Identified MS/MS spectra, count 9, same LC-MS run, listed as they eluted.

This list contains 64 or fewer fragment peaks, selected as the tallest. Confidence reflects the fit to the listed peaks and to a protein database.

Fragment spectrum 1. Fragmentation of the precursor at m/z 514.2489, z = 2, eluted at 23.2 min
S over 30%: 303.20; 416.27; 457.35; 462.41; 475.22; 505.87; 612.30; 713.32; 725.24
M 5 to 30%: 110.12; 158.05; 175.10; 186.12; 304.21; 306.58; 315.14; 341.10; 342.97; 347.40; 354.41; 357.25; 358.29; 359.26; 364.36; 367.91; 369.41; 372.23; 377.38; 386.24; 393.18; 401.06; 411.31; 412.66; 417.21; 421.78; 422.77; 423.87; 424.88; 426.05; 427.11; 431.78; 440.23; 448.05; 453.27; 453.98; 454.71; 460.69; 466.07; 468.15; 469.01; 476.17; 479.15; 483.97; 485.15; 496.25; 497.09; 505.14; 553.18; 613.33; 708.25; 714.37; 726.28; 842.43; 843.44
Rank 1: NAETHGDKR
Reliability: very high
Alternatives: none close
Modified residues: none
Monoisotopic mass: 1026.4843 Da
Explained intensity: 54%
Organism: Mus musculus
Order not fixed by the main ion series: G6-D7
Assigned peaks:
ion	m/z
y2	303.20
b7	725.24
y6	713.32
y8^2	457.35
y5	612.30
b4	416.27
y4	475.22
y7	842.43
parent-18^2	505.14
b2	186.12
y6^2	357.25
a2 or y1-17	158.05
b3	315.14
y1	175.10
y7^2	421.78
b7 isotope	726.28
y6 isotope	714.37
b7-17	708.25
y7 isotope	843.44
y4 isotope	476.17
imm H	110.12
y5 isotope	613.33
b5	553.18

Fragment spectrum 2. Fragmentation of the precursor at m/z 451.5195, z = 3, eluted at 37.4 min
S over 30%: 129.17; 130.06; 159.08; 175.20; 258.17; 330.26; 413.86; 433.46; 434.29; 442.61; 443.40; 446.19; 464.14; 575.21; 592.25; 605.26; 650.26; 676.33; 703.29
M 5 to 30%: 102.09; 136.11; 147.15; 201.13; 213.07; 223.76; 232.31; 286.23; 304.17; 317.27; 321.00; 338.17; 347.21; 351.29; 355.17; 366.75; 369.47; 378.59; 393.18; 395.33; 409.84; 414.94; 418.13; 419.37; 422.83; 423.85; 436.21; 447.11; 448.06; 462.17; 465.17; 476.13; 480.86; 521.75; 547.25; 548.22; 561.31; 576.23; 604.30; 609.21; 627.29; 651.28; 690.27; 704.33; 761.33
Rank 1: REC[Carbamidomethyl]EQWC[Carbamidomethyl]ER
Reliability: very high
Alternatives: none close
Modified residues: carbamidomethylation on C3 and carbamidomethylation on C7
Monoisotopic mass: 1351.5398 Da
Explained intensity: 36%
Organism: Mus musculus
Order not fixed by the main ion series: R1-C3
Assigned peaks:
ion	m/z
y3	464.14
a1	129.17
y4	650.26
b3	446.19
b5	703.29
imm W	159.08
a2	258.17
b4	575.21
y1	175.20
y3 isotope	465.17
y2	304.17
b2 or y2-18	286.23
y4 isotope	651.28
b4 isotope	576.23
b3^2	223.76
b5 isotope	704.33
y5-17	761.33
a3	418.13

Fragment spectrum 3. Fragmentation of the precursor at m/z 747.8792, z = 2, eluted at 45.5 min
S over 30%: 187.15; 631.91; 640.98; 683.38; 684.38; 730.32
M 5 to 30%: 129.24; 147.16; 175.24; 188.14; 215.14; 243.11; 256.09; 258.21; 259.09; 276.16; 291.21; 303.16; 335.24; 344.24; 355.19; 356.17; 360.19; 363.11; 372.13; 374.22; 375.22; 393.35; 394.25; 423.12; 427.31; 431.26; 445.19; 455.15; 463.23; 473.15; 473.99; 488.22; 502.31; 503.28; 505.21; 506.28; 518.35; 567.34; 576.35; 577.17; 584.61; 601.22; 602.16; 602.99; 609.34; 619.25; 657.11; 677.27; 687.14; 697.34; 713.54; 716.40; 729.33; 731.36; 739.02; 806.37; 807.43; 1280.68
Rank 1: TIEESEETLKSTK
Reliability: very high
Alternatives: none close
Modified residues: none
Monoisotopic mass: 1493.7461 Da
Explained intensity: 37%
Organism: Mus musculus
Order not fixed by the main ion series: S5-E6, S11-T12
Assigned peaks:
ion	m/z
a2	187.15
y11^2	640.98
y11-18^2	631.91
b2	215.14
parent-18^2	739.02
y1	147.16
b4	473.15
y4	463.23
b3	344.24
y3	335.24
y11	1280.68
y7	806.37
b4-18	455.15
a4 or y4-18	445.19
y10-18^2	567.34
y1-18	129.24
y12^2	697.34
y5	576.35
y6	677.27
b4 isotope	473.99
y7 isotope	807.43

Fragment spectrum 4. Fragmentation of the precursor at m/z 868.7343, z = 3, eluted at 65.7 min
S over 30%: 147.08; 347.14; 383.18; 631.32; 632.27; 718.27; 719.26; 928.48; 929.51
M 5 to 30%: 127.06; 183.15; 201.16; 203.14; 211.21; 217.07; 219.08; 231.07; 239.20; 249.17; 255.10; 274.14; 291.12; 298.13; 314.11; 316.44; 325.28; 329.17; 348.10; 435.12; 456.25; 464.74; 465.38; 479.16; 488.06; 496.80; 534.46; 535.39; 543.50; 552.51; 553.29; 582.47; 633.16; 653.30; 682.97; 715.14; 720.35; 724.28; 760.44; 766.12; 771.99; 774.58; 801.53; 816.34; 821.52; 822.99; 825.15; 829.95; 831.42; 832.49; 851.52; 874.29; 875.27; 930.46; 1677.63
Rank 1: TEEDRENTQIDDTEPLSPVSNSK
Reliability: very high
Alternatives: none close
Modified residues: none
Monoisotopic mass: 2603.1835 Da
Explained intensity: 46%
Order not fixed by the main ion series: T1-E2, E3-E6, I10-D12, P18-V19, S20-S22
Assigned peaks:
ion	m/z
y9	928.48
y6	631.32
y1	147.08
y7	718.27
y6 isotope	632.27
b9^2	552.51
b2	231.07
y8	831.42
y9^2	464.74
y4	435.12
b7	874.29
b13^2	774.58
b14-18^2	829.95
a2	203.14
y8 isotope	832.49
y6^2 or b5^2	316.44
b8^2	488.06
y2-17	217.07
b7 isotope	875.27
b12^2	724.28
b6	760.44

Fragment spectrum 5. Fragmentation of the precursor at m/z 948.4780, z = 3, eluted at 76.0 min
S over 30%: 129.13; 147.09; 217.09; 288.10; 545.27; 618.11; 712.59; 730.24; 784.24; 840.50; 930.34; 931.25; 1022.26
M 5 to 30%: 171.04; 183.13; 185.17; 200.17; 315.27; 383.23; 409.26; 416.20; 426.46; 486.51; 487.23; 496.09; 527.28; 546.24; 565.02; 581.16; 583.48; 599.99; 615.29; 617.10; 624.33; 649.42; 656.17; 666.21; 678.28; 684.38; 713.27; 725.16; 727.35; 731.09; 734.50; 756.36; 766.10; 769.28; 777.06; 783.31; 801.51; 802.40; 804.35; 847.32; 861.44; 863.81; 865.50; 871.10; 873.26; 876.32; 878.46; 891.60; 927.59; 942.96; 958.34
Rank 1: TDAQSNLAPSDLAEVKDLNTSKPSVDK
Reliability: high
Alternatives: none close
Modified residues: none
Monoisotopic mass: 2842.4196 Da
Explained intensity: 35%
Organism: Mus musculus
Order not fixed by the main ion series: T1-D2, S5-L7, P9-S10, D11-D17, L18-N19, T20-K22, P23-D26
Assigned peaks:
ion	m/z
y5	545.27
y19^2	1022.26
b2	217.09
y17^2	930.34
b3	288.10
b7	730.24
y1-18	129.13
y1	147.09
b7-17	713.27
y8	861.44
b8-18	783.31
b7 isotope	731.09
b4	416.20
b17^2	878.46
y5-18	527.28
y5 isotope	546.24

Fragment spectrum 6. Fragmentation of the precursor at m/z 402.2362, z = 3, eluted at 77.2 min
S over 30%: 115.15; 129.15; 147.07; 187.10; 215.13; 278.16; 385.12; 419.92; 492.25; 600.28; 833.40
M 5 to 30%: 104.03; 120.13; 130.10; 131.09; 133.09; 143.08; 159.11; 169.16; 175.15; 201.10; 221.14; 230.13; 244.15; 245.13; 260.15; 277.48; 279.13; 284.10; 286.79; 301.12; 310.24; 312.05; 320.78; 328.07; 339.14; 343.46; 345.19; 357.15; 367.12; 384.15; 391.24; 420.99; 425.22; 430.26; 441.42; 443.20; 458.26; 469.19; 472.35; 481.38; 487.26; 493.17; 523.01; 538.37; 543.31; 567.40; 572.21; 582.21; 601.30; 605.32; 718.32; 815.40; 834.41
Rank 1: AATKDLLTLMK
Reliability: very high
Alternatives: none close
Modified residues: none
Monoisotopic mass: 1203.6897 Da
Explained intensity: 57%
Organism: Mus musculus
Order not fixed by the main ion series: none
Assigned peaks:
ion	m/z
y1	147.07
y1-18	129.15
y2	278.16
y4	492.25
b6	600.28
a2	115.15
y7	833.40
b4^2	187.10
y4 isotope	493.17
b5	487.26
y3	391.24
b2	143.08
b6 isotope	601.30
b7^2	357.15
y7 isotope	834.41
b5-18	469.19
b6^2	301.12
y2-18	260.15
y5	605.32
imm M	104.03
b3 or b5^2	244.15
y8^2	481.38
y10^2	567.40
y9-18^2	523.01

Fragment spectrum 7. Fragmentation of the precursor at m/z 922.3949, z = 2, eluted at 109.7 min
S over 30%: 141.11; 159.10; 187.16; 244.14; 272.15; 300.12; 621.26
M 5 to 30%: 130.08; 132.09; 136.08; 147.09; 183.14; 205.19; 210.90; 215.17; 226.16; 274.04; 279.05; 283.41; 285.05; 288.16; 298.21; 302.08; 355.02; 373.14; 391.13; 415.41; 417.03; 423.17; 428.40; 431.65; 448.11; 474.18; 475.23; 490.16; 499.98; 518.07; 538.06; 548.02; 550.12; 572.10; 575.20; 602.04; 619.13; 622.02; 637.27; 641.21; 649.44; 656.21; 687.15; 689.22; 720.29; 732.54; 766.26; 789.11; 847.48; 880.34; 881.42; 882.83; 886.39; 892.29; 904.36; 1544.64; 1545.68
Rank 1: IWDDGDDFC[Carbamidomethyl]VFTEPK
Reliability: very high
Alternatives: none close
Modified residues: carbamidomethylation on C9
Monoisotopic mass: 1842.7771 Da
Explained intensity: 40%
Organism: Mus musculus
Order not fixed by the main ion series: I1-W2, D3-F8
Assigned peaks:
ion	m/z
y2	244.14
a2	272.15
imm W	159.10
y5	621.26
b2	300.12
y4	474.18
y1	147.09
y7	880.34
y13	1544.64
y2-18	226.16
y1-17	130.08
y3	373.14
y6	720.29
y7 isotope	881.42
y13 isotope	1545.68

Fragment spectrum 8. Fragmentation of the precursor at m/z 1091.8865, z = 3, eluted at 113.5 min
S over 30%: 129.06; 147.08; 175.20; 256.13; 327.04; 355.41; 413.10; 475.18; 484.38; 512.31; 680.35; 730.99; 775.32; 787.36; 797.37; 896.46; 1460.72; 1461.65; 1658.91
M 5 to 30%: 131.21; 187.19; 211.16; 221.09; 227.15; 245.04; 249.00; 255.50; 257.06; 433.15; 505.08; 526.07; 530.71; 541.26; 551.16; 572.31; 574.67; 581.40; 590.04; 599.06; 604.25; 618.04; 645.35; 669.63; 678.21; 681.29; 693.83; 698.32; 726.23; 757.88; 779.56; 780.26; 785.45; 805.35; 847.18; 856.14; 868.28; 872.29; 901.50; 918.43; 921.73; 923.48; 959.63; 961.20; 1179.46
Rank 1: AALVSDFTLPEEGVSVVVPESSTALGQDGKDR
Reliability: high
Alternatives: none close
Modified residues: none
Monoisotopic mass: 3272.6412 Da
Explained intensity: 33%
Organism: Mus musculus
Order not fixed by the main ion series: A1-L3, S5-T8, P10-V16, P19-E20, A24-L25, G26-D28, G29-D31
Assigned peaks:
ion	m/z
b3	256.13
y14^2	730.99
b8-18	787.36
y14	1460.72
y14 isotope	1461.65
y4	475.18
y7	775.32
y16	1658.91
b4	355.41
y1	175.20
y12^2	618.04
b9	918.43
y5-18	572.31
b8	805.35
y10^2	530.71
y9	959.63

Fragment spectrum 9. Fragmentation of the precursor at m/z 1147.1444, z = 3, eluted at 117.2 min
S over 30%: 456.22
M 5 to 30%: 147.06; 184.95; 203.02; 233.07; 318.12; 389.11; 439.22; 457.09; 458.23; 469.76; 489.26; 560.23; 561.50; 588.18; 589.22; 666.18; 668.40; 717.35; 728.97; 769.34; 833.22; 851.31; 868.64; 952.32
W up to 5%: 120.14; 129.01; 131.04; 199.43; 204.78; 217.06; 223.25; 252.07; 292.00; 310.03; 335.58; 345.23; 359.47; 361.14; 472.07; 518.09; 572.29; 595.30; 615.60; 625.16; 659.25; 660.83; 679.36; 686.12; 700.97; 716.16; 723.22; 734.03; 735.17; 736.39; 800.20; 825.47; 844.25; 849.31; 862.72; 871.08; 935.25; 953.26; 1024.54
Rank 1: EAPYGAPPFDMPDFEDDGGPYGESETPDPPSR
Reliability: high
Alternatives: none close
Modified residues: none
Monoisotopic mass: 3438.4147 Da
Explained intensity: 31%
Organism: Mus musculus
Order not fixed by the main ion series: E1-G5, A6-E25, T26-D28, P29-R32
Assigned peaks:
ion	m/z
y4	456.22
y4 isotope	457.09
y7	769.34
b5	518.09
imm F	120.14

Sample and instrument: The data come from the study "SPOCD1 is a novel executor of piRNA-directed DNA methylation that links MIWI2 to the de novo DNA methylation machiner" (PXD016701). The origin of the sample is Mus musculus. Sample conditions: material: foetal testis; time: embryonic day 16.5; genotype: wild type; treatment: benzonase; extract: anti-HA immunoprecipitation. Digestion of the proteins employed trypsin. Instrument and fragmentation method: Orbitrap Fusion Lumos, HCD. MS2 resolution: low (0.5 m/z tolerance).